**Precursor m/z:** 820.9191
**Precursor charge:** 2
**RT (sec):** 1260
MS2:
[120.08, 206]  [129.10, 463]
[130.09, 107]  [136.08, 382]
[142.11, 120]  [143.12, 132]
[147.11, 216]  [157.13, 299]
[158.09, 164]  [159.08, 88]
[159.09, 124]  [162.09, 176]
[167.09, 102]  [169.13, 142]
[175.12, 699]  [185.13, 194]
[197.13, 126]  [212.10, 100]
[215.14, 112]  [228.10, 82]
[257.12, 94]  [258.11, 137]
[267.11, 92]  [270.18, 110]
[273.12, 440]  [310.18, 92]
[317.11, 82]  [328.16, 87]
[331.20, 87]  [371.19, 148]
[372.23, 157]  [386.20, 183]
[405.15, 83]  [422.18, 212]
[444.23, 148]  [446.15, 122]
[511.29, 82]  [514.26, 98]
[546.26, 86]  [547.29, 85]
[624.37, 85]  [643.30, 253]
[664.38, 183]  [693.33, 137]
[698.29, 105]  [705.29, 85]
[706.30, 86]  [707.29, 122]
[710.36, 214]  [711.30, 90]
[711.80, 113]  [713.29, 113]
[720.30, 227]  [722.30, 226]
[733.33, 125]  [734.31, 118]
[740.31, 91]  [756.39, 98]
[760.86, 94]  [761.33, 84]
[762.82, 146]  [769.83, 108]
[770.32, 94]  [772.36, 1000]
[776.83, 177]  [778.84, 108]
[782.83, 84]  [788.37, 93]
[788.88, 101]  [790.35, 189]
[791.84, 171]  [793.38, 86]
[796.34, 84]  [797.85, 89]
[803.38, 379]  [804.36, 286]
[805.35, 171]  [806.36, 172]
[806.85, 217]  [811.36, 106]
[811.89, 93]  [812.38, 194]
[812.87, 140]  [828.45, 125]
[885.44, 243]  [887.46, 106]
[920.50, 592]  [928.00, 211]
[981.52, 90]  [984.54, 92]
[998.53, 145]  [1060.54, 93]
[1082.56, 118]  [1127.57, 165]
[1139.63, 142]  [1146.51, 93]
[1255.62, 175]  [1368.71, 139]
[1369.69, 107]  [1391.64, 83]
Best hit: [Carbamidomethyl]-SQLQELIPEQQDR (moderate, 70%); or none of these (very weak, 30%)
Identified fragments: y1 175.12 | y4 546.26 | y6 772.36 | y7 885.44 | y8 998.53 | y9 1127.57 | y10 1255.62 | y11 1368.71 | b2 273.12 | b3 386.20 | b4 514.26 | b5 643.30 | b6 756.39 | y1-NH3 158.09 | LQE internal 371.19

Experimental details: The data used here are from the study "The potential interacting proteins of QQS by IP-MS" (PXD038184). Species of origin: Arabidopsis thaliana. Recorded for this sample: material: anthers; time: flower stage 12-15; extract: immunoprecipitate. Proteins were digested with trypsin. Peptides were fragmented with HCD and the spectra were recorded on LTQ.